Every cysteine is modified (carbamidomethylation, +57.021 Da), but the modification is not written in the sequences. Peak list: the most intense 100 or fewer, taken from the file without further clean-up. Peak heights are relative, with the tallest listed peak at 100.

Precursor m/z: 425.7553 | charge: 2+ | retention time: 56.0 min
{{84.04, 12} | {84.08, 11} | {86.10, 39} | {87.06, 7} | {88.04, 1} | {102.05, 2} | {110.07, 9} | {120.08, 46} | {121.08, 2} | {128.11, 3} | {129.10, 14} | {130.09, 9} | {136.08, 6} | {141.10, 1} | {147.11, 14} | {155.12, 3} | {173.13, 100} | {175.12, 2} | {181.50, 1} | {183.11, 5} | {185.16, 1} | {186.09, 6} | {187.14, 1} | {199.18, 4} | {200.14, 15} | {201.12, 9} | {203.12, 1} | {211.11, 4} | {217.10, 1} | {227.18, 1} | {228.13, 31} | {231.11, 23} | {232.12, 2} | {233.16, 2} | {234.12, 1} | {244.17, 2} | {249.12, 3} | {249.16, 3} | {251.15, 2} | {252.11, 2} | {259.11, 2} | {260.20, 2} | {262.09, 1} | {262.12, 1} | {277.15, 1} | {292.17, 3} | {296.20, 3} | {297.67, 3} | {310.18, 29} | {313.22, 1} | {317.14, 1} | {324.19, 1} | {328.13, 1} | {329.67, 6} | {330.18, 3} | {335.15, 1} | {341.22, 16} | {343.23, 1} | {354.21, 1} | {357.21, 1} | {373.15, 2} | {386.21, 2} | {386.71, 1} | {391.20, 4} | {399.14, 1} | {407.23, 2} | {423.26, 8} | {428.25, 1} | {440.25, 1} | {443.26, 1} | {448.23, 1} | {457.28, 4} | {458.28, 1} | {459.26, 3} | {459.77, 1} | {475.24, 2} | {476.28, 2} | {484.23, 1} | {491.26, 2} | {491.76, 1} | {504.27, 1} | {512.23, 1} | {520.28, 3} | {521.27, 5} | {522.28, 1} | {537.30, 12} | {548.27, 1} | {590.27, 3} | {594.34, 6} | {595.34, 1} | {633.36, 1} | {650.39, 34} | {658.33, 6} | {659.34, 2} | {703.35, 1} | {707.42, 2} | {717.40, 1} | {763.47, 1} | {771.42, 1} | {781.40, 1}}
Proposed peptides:
1. SLLNIYK, 99%
Mods: none
Molecular formula: C40H67N9O11
Monoisotopic mass: 849.4960 Da
Error: +0.1 ppm
Share of listed intensity explained: 63%
Backbone bonds with an ion: 6 of 6
Species: Pisum sativum
Observed mass: 849.496 Da
Identified fragments:
147.11 → y(1)
310.18 → y(2)
423.26 → y(3)
537.30 → y(4)
650.39 → y(5)
763.47 → y(6)
201.12 → b(2)
428.25 → b(4)
129.10 → y(1)-18
130.09 → y(1)-17
292.17 → y(2)-18
520.28 → y(4)-17
633.36 → y(5)-17
183.11 → b(2)-18
296.20 → b(3)-18
173.13 → a(2)
199.18 → internal LL-28
200.14 → internal LN-28
227.18 → internal LL
228.13 → internal LN
249.16 → internal IY-28
277.15 → internal IY
341.22 → internal LLN
84.08 → imm. K-17
86.10 → imm. L/I
87.06 → imm. N
136.08 → imm. Y

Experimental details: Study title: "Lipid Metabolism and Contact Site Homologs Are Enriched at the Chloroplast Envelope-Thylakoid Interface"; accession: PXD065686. The material is from Lathyrus oleraceus. Sample details: material: chloroplast membrane fraction; extract: sucrose gradient membrane fraction, in-gel tryptic digest. Enzymatic digestion was performed using trypsin. Data were collected on Orbitrap Eclipse.